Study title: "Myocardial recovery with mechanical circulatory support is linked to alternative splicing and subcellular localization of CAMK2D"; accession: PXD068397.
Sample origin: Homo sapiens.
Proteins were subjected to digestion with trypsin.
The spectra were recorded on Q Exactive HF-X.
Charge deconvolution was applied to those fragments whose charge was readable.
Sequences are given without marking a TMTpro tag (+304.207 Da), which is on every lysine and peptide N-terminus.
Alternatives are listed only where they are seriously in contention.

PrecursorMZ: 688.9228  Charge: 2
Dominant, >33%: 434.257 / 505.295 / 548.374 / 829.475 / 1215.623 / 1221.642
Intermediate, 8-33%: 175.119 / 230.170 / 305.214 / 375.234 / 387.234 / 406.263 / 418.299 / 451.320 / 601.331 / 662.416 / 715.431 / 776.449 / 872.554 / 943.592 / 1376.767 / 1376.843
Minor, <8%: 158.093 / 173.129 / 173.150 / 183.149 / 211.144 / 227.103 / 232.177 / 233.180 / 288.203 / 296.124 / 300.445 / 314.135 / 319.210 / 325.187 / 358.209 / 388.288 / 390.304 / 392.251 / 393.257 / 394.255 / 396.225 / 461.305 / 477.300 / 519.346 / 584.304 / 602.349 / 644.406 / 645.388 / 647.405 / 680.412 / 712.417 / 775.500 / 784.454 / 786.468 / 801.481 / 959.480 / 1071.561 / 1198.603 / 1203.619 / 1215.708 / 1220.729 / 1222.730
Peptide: EAPLNPK [confident]
Chemical formula: C50[13C]14H107N11[15N]4O17
Explained intensity: 54%
Backbone bonds with an ion: 6 of 6
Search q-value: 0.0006
Cleavage: one end was not made by the enzyme
Stretches of unproven order: none
Peak assignments: y2+ (548.37), b1+ (434.26), b2+ (505.30), b5+ (829.48), b4+ (715.43), precursor+ (1376.84), y5+ (872.55), y3+ (662.42), tag ion (305.21), y1+ (451.32), a1+ (406.26), y6+ (943.59), a2+ (477.30), b3+ (602.35), a5+ (801.48), int PLN (325.19), y3-NH3+ (645.39), int APLN (396.23), y3-H2O+ (644.41), int PL-CO (183.15), int PL (211.14), y4+ (775.50), precursor-NH3++ (680.41)